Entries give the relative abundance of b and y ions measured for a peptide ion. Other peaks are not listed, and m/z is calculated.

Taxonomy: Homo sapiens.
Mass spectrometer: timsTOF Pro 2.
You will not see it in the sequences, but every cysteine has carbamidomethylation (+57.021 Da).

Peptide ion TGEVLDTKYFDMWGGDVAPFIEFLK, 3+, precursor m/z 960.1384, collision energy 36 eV
pk 288.119 69 b3 / pk 387.187 51 b4 / pk 407.265 47 y3 /
pk 482.779 47 y8 2+ / pk 500.271 39 b5 / pk 504.256 5 b9 2+ /
pk 615.298 51 b6 / pk 618.337 59 y11 2+ / pk 635.304 88 b11 2+ /
pk 649.392 62 y5 / pk 700.824 53 b12 2+ / pk 716.346 30 b7 /
pk 739.888 74 y13 2+ / pk 793.863 60 b13 2+ / pk 822.374 62 b14 2+ /
pk 844.441 33 b8 / pk 850.885 87 b15 2+ / pk 893.513 67 y7 /
pk 908.398 95 b16 2+ / pk 936.455 85 y16 2+ / pk 957.933 58 b17 2+ /
pk 964.550 100 y8 / pk 993.451 55 b18 2+ / pk 1007.504 5 b9 /
pk 1017.987 24 y17 2+ / pk 1063.619 5 y9 / pk 1082.035 53 y18 2+ /
pk 1132.558 47 y19 2+ / pk 1154.573 37 b10 / pk 1178.646 17 y10 /
pk 1235.667 58 y11 / pk 1236.575 67 b22 2+ / pk 1246.614 73 y21 2+ /
pk 1269.600 23 b11 / pk 1292.688 30 y12 / pk 1296.148 28 y22 2+ /
pk 1310.109 30 b23 2+ / pk 1400.640 57 b12 / pk 1478.768 11 y13 /
pk 1586.720 38 b13 / pk 1609.808 13 y14 / pk 1643.741 23 b14

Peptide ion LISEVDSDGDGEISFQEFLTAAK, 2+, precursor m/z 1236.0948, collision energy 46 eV
pk 289.187 100 y3 / pk 390.235 99 y4 / pk 542.318 98 b5 /
pk 657.345 67 b6 / pk 859.404 20 b8 / pk 907.488 62 y8 /
pk 1031.453 34 b10 / pk 1141.589 86 y10 / pk 1217.517 33 b12 /
pk 1254.673 57 y11

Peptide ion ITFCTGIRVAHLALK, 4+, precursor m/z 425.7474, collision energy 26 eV
pk 444.318 57 y4 / pk 581.377 40 y5 / pk 589.872 100 y11 2+ /
pk 669.887 66 y12 2+ / pk 743.422 43 y13 2+ / pk 907.584 12 y8 /
pk 949.492 56 b8

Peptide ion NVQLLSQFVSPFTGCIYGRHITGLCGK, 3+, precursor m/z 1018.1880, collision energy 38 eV
pk 342.177 52 b3 / pk 364.165 50 y3 / pk 455.261 98 b4 /
pk 534.270 62 y5 / pk 568.345 51 b5 / pk 635.318 71 y6 /
pk 655.377 43 b6 / pk 783.436 6 b7 / pk 796.395 5 y14 2+ /
pk 846.919 43 y15 2+ / pk 885.461 43 y8 / pk 930.504 43 b8 /
pk 968.980 55 y17 2+ / pk 1012.496 100 y18 2+ / pk 1029.573 47 b9 /
pk 1062.030 60 y19 2+ / pk 1098.584 17 y10 / pk 1116.605 32 b10 /
pk 1135.564 52 y20 2+ / pk 1199.593 49 y21 2+ / pk 1243.109 70 y22 2+ /
pk 1299.651 30 y23 2+ / pk 1356.193 54 y24 2+ / pk 1374.731 57 y12 /
pk 1420.223 86 y25 2+

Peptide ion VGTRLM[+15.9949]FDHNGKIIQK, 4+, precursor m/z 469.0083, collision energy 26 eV
pk 468.734 95 b8 2+ / pk 537.263 96 b9 2+ / pk 730.390 76 y12 2+ /
pk 743.385 36 b13 2+ / pk 799.927 100 b14 2+ / pk 858.964 90 y14 2+

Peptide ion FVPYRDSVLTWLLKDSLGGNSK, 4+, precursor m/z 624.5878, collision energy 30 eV
pk 462.231 69 y5 / pk 709.886 100 y13 2+ / pk 739.396 57 b12 2+ /
pk 777.374 87 y8 / pk 778.388 58 b6 / pk 905.469 50 y9

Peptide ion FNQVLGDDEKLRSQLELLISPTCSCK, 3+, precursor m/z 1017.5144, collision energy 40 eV
pk 489.246 47 b4 / pk 554.206 100 y4 / pk 602.330 15 b5 /
pk 839.339 70 y7 / pk 889.405 62 b8 / pk 936.976 62 b16 2+ /
pk 993.518 27 b17 2+ / pk 1018.448 73 b9 / pk 1050.060 75 b18 2+ /
pk 1225.107 77 y21 2+ / pk 1331.183 34 y23 2+

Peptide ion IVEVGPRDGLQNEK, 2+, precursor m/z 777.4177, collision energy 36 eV
pk 441.271 66 b4 / pk 688.362 100 y6 / pk 803.389 87 y7 /
pk 866.473 81 b8 / pk 1056.543 10 y9 / pk 1113.565 81 y10 /
pk 1164.637 69 b11 / pk 1341.676 62 y12

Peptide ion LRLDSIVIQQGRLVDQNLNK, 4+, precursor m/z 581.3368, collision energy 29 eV
pk 270.192 26 b2 / pk 366.188 28 y6 2+ / pk 374.240 23 y3 /
pk 399.248 23 b7 2+ / pk 455.790 30 b8 2+ / pk 472.264 31 y8 2+ /
pk 488.283 16 y4 / pk 498.303 19 b4 / pk 519.819 21 b9 2+ /
pk 578.825 52 y10 2+ / pk 585.336 79 b5 / pk 612.359 41 b11 2+ /
pk 616.341 15 y5 / pk 642.855 25 y11 2+ / pk 698.420 46 b6 /
pk 706.884 38 y12 2+ / pk 731.368 10 y6 / pk 746.952 22 b13 2+ /
pk 763.426 77 y13 2+ / pk 797.488 100 b7 / pk 812.960 30 y14 2+ /
pk 830.437 21 y7 / pk 869.502 2 y15 2+ / pk 910.572 10 b8 /
pk 943.521 11 y8 / pk 1038.631 39 b9 / pk 1156.643 16 y10

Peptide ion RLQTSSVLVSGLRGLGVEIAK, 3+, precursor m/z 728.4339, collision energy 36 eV
pk 218.150 31 y2 / pk 270.192 14 b2 / pk 331.234 22 y3 /
pk 386.719 13 b7 2+ / pk 398.251 9 b3 / pk 443.261 27 b8 2+ /
pk 460.277 13 y4 / pk 492.795 18 b9 2+ / pk 499.299 8 b4 /
pk 536.311 12 b10 2+ / pk 556.843 19 y11 2+ / pk 559.345 11 y5 /
pk 564.822 22 b11 2+ / pk 586.331 15 b5 / pk 600.359 21 y12 2+ /
pk 616.366 9 y6 / pk 621.364 10 b12 2+ / pk 649.893 15 y13 2+ /
pk 673.363 11 b6 / pk 699.415 33 b13 2+ / pk 706.435 15 y14 2+ /
pk 727.926 11 b14 2+ / pk 729.451 47 y7 / pk 772.431 38 b7 /
pk 784.468 15 b15 2+ / pk 786.472 8 y8 / pk 799.485 9 y16 2+ /
pk 812.978 30 b16 2+ / pk 843.001 10 y17 2+ / pk 862.513 34 b17 2+ /
pk 885.515 32 b8 / pk 893.525 9 y18 2+ / pk 927.034 100 b18 2+ /
pk 942.573 5 y9 / pk 983.576 33 b19 2+ / pk 984.584 57 b9 /
pk 1014.097 1 y20 2+ / pk 1019.094 50 b20 2+ / pk 1071.616 7 b10 /
pk 1112.679 16 y11 / pk 1128.637 7 b11 / pk 1199.711 9 y12 /
pk 1298.779 11 y13 / pk 1411.863 4 y14

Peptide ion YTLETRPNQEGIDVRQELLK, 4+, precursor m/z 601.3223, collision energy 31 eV
pk 187.144 7 y3 2+ / pk 260.197 44 y2 / pk 265.118 52 b2 /
pk 373.281 37 y3 / pk 443.279 91 y7 2+ / pk 507.245 31 b4 /
pk 552.278 40 b9 2+ / pk 585.846 14 y10 2+ / pk 608.293 33 b5 /
pk 630.382 50 y5 / pk 645.310 64 b11 2+ / pk 650.367 39 y11 2+ /
pk 714.396 100 y12 2+ / pk 764.394 54 b6 / pk 771.418 71 y13 2+ /
pk 786.483 26 y6 / pk 819.944 33 y14 2+ / pk 897.995 20 y15 2+ /
pk 948.518 42 y16 2+ / pk 975.489 15 b8 / pk 1000.579 22 y8 /
pk 1013.040 34 y17 2+

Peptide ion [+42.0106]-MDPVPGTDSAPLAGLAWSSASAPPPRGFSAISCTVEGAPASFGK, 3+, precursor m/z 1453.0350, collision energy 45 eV
pk 485.206 81 b4 / pk 606.325 71 y6 / pk 639.281 7 b6 /
pk 734.383 40 y8 / pk 740.328 38 b7 / pk 855.355 39 b8 /
pk 942.387 8 b9 / pk 1117.057 100 y22 2+ / pk 1698.305 29 b34 2+

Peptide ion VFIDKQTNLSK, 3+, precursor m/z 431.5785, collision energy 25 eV
pk 234.145 62 y2 / pk 247.144 42 b2 / pk 409.740 50 y7 2+ /
pk 461.272 45 y4 / pk 467.254 61 y8 2+ / pk 523.796 100 y9 2+ /
pk 562.320 53 y5 / pk 597.330 86 y10 2+ / pk 690.378 56 y6 /
pk 731.409 37 b6 / pk 818.473 35 y7 / pk 933.500 50 y8 /
pk 1046.584 41 y9